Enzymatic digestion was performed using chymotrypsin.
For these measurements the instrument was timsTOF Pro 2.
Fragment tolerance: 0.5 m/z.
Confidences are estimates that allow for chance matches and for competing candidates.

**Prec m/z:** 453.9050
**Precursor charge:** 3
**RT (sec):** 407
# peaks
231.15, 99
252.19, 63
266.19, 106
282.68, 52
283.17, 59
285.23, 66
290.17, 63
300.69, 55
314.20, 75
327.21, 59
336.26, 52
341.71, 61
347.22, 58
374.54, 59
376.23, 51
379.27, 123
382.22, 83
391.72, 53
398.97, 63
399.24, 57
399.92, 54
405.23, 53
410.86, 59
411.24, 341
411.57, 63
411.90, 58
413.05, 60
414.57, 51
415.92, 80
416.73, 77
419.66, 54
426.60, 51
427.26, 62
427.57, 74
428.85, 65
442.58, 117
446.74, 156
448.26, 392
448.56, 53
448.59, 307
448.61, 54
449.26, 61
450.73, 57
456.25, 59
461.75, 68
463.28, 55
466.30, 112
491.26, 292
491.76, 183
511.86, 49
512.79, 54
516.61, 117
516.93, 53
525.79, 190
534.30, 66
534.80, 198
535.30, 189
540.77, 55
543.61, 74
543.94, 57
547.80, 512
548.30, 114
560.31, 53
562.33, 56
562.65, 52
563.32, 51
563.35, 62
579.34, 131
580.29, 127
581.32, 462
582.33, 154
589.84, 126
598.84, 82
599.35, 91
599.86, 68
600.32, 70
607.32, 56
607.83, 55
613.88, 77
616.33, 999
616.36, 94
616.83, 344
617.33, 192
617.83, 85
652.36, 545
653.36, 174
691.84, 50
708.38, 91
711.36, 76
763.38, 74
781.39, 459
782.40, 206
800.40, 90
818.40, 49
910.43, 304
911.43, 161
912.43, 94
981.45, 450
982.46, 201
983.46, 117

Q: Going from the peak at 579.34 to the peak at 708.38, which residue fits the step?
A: The spacing comes out at 129.04. That corresponds to glutamate (E), residue mass 129.04.

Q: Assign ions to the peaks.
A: y3 (466.30); y4 (581.32); y5 (652.36); y6 (781.39); y7 (910.43); y8 (981.45); y8 2+ (491.26); y9 2+ (547.80); y10 2+ (616.33); y10 3+ (411.24); b2 (266.19); b3 (379.27); b5 (579.34); b5 2+ (290.17); b6 (708.38); b9 2+ (525.79); b10 2+ (589.84); y4-H2O (563.35); y7-H2O 2+ (446.74); y4 13C (582.33); y5 13C (653.36); y6 13C (782.40); y7 13C (911.43); y8 13C (982.46)

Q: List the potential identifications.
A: KHIAEEADRKY (near certain, 99%)

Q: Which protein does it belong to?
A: Tropomyosin alpha-3 chain (TPM3, P06753), residues 153 to 163 (shared; other genes: 1).

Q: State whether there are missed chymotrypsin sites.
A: None were missed.

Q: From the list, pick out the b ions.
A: b2, b3, b5, b6, b9 and b10.